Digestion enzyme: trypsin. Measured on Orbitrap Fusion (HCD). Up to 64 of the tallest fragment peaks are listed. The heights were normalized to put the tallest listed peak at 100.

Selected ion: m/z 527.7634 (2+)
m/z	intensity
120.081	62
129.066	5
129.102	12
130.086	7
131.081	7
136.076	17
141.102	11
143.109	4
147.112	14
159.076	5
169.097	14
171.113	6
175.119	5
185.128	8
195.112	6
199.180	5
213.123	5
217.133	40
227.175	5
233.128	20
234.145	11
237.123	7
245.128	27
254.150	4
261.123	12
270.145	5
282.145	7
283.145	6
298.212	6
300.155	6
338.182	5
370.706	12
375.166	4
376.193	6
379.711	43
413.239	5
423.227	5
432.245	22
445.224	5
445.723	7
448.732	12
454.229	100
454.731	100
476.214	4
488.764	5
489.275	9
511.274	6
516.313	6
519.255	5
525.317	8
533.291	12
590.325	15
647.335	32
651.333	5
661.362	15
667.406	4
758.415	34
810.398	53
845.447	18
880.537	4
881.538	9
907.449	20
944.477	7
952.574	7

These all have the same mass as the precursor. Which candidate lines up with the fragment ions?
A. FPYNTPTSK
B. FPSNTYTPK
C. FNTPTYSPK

It is A, FPYNTPTSK.

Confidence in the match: 99%
Identified fragments: y1 at 147.112; y2 at 234.145; y4 at 432.245; y5 at 533.291; y6 at 647.335; y7 at 810.398; y8 at 907.449; y8^2+ at 454.229; b2 at 245.128; y1-H2O at 129.102; y1-NH3 at 130.086; y8-H2O^2+ at 445.224; a2 at 217.133; prec-NH3^2+ at 519.255; internal PY-CO at 233.128; internal PY at 261.123; internal TPT-H2O at 282.145; internal TPT at 300.155; internal PYN at 375.166; internal PYNT at 476.214; Imm-F at 120.081; Imm-Y at 136.076; y8^2+ 13C at 454.731